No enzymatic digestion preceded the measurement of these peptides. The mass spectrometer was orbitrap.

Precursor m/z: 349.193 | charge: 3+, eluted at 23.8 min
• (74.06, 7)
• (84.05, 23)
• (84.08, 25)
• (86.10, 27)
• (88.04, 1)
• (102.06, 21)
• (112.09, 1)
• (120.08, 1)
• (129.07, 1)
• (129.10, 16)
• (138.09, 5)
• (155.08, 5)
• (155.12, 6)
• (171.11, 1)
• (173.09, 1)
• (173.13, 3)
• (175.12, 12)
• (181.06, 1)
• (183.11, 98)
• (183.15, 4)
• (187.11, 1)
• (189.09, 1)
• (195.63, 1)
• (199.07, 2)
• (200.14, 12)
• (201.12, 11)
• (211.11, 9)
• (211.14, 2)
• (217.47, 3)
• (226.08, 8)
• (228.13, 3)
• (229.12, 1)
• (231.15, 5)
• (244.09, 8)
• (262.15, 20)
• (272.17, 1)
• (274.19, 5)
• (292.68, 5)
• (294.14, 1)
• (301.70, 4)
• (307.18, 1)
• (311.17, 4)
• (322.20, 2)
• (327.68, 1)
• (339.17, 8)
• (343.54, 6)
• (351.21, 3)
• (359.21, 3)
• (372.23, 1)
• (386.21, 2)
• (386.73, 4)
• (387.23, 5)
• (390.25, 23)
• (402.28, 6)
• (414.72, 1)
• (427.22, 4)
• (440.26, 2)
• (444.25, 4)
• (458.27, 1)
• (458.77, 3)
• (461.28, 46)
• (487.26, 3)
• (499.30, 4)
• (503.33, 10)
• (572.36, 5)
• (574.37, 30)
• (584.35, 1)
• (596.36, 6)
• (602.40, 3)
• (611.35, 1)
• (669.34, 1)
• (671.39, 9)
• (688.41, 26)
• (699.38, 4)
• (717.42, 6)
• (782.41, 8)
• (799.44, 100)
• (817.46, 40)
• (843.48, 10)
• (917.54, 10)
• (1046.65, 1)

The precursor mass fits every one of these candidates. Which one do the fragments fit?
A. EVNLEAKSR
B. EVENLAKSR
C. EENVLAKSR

B. Matched b and y fragment ions: 9 for A, 11 for B and 8 for C.

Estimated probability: 99%
Peak identities: E-H2O immonium at 84.05, K-NH3 immonium at 84.08, L/I immonium at 86.10, a1 at 102.06, R-NH3 immonium at 112.09, y1 at 175.12, y3-NH3++ at 187.11, y3++ at 195.63, internal-AK at 200.14, a2 at 201.12, b2-H2O at 211.11, internal-EN-H2O at 226.08, internal-NL at 228.13, b2 at 229.12, y4++ at 231.15, internal-EN at 244.09, y2 at 262.15, y3-H2O at 372.23, y3 at 390.25, y4-NH3 at 444.25, y8++ at 458.77, y4 at 461.28, y5 at 574.37, y6-NH3 at 671.39, y6 at 688.41, y7-H2O at 799.44, y7 at 817.46